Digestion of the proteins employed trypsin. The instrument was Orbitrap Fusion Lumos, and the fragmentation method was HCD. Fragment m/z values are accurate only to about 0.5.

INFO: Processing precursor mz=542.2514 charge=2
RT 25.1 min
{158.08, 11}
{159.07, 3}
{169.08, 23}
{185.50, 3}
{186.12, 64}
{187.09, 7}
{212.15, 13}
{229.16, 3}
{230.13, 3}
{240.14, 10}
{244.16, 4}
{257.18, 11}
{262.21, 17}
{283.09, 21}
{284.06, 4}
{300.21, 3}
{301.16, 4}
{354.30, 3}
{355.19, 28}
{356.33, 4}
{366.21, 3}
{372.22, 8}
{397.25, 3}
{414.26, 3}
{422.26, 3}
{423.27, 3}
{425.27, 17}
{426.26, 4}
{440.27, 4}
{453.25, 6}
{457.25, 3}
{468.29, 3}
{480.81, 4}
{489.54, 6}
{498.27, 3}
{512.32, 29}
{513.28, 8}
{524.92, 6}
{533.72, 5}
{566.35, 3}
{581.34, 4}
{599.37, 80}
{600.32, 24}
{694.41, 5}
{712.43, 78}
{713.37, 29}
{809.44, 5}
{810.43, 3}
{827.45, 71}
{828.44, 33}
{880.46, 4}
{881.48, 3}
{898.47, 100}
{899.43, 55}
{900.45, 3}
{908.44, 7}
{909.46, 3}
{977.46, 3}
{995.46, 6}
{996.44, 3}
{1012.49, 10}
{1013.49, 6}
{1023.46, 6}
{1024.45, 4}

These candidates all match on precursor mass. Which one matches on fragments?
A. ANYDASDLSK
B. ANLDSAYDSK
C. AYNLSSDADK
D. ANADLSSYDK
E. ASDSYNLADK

D, peptide ANADLSSYDK. b and y ions matched to peaks: 3 for A, 5 for B, 3 for C, 14 for D and 4 for E.

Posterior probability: 99%
Annotated peaks:
898.47 y8
599.37 y5
712.43 y6
827.45 y7
186.12 b2
899.43 y8+i
828.44 y7+i
512.32 y4
713.37 y6+i
355.19 b4-NH3
600.32 y5+i
169.08 b2-NH3
425.27 y3
262.21 y2
158.08 a2
257.18 b3
240.14 b3-NH3
1012.49 y9
513.28 y4+i
372.22 b4
1013.49 y9+i
995.46 y9-NH3
694.41 y6-H2O
809.44 y7-H2O
356.33 b4-NH3+i
581.34 y5-H2O
426.26 y3+i
880.46 y8-H2O
244.16 y2-H2O
468.29 b5-NH3
229.16 a3
414.26 y7²⁺
996.44 y9-NH3+i
354.30 b4-H2O
300.21 y5²⁺